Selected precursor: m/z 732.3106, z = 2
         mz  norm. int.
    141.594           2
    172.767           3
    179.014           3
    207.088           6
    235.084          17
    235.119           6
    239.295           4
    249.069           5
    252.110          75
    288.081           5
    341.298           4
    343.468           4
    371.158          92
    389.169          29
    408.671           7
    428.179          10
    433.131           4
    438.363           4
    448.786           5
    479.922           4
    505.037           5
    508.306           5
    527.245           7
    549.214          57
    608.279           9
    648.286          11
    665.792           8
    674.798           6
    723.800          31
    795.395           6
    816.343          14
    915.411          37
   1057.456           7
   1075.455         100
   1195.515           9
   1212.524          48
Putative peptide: HNHPSNEVKGDDD
How sure: 99%
Close rivals: -
Mods: none
Calculated monoisotopic mass: 1462.6073 Da
Matched intensity: 88%
Backbone bonds with an ion: 6 of 12
Measured neutral mass: 1462.607 Da
Stretches of unproven order: H1-N2, P4-E7, K9-D11
Fragment assignments: b(2)-NH3 at 235.084; HP internal at 235.119; y(2) at 249.069; b(2) at 252.110; GDD internal at 288.081; b(3)-H2O at 371.158; b(3) at 389.169; b(7)^2+ at 408.671; PSNE internal at 428.179; PSNEV internal at 527.245; y(5) at 549.214; b(11)^2+ at 608.279; y(6) at 648.286; b(12)^2+ at 665.792; prec-NH3^2+ at 723.800; b(7) at 816.343; b(8) at 915.411; y(10)-H2O at 1057.456; y(10) at 1075.455; y(11) at 1212.524

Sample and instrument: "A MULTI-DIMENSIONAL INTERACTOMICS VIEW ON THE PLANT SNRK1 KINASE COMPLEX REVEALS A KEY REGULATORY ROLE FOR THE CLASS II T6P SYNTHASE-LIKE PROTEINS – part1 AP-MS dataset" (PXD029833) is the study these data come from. The material is from Arabidopsis thaliana. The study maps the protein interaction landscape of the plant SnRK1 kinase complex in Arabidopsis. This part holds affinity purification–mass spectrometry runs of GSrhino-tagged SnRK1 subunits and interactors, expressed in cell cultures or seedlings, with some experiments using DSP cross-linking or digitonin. GSrhino tag affinity purification on IgG magnetic beads from total protein extracts (some with DSP cross-linking or digitonin, or TAP), on-bead or in-solution Trypsin/Lys-C digestion, label-free LC-MS/MS on LTQ Orbitrap Velos or Q Exactive. The digesting enzyme was trypsin.